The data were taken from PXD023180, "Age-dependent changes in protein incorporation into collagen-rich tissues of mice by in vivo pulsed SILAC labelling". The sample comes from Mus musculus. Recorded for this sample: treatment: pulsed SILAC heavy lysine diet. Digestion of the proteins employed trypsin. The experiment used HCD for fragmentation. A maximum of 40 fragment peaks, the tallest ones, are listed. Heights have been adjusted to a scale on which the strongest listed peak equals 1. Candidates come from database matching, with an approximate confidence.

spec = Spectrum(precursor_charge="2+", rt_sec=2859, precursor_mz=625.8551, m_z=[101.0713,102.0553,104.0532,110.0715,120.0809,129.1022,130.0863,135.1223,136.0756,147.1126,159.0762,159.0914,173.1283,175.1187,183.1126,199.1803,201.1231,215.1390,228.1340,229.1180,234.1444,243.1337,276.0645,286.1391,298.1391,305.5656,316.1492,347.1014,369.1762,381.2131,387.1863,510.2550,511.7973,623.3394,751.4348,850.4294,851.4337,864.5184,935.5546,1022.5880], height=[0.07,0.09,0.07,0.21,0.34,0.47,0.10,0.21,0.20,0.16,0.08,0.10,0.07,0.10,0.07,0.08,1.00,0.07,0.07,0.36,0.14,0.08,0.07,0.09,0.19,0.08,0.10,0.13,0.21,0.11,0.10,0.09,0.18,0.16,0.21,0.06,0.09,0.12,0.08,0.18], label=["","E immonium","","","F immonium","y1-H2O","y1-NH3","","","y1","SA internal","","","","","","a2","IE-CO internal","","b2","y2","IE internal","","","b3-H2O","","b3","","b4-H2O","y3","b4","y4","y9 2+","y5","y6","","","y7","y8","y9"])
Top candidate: DLSAIKIEFSK, 0.99
Modified residues: none
Chemical formula: C57H95N13O18
Mass error: +3.1 ppm
Source protein: Myosin light chain 1/3, skeletal muscle isoform (Myl1, P05977)
Observed mass: 1249.696 Da
Specificity: one end was not made by the enzyme
Order not shown by the fragments: D1-L2